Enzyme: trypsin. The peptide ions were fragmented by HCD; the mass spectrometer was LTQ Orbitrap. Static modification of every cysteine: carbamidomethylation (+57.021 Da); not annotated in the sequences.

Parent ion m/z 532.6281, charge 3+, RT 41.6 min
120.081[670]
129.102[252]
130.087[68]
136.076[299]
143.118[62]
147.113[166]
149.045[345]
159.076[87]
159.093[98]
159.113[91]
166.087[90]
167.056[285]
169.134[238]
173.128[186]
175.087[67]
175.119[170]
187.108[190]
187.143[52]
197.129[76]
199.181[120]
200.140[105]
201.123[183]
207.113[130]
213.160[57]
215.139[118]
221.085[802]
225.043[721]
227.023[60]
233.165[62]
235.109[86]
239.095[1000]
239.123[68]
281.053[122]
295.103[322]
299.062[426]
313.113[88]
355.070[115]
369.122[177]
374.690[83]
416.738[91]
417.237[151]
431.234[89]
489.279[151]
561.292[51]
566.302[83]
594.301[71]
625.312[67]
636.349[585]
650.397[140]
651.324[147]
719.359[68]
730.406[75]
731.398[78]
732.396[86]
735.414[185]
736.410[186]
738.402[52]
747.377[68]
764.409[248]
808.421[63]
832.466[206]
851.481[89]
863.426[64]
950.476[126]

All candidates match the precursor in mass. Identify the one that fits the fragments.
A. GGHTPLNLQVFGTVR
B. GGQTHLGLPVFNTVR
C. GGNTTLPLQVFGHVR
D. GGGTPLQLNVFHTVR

GGQTHLGLPVFNTVR (B). The b and y ions that match come to 1 for A, 10 for B, 1 for C and 1 for D.

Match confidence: confident
Peak labels: 120.08 -> immonium F | 636.35 -> y5 | 764.41 -> b8 | 832.47 -> y7 | 736.41 -> a8 | 735.41 -> y6 | 175.12 -> y1 | 489.28 -> y4 | 651.32 -> b7 | 416.74 -> y7^2 | 431.23 -> b9^2 | 566.30 -> a6 | 594.30 -> b6 | 747.38 -> b8-NH3